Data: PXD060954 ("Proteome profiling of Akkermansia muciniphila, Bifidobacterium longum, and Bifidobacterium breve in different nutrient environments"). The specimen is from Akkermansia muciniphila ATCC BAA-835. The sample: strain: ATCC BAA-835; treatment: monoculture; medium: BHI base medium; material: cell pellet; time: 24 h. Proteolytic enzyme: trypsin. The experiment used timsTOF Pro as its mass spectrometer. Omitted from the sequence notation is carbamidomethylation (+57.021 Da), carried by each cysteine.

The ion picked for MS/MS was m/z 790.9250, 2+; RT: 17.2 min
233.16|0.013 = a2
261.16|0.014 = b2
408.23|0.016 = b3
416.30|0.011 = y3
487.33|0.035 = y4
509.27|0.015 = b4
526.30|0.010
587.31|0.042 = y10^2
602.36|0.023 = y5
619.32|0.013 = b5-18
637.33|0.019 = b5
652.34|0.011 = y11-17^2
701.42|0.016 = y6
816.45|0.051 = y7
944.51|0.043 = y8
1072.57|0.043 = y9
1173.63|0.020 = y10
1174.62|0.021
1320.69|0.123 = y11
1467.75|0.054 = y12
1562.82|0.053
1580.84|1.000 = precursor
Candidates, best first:
  IFFTQQDVDALKR [almost certain]
Mods: none
Precursor error: -0.2 ppm
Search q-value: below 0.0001
From protein: Carboxyl-terminal protease (Amuc_1631, B2UM07)
Order not shown by the fragments: L11-R13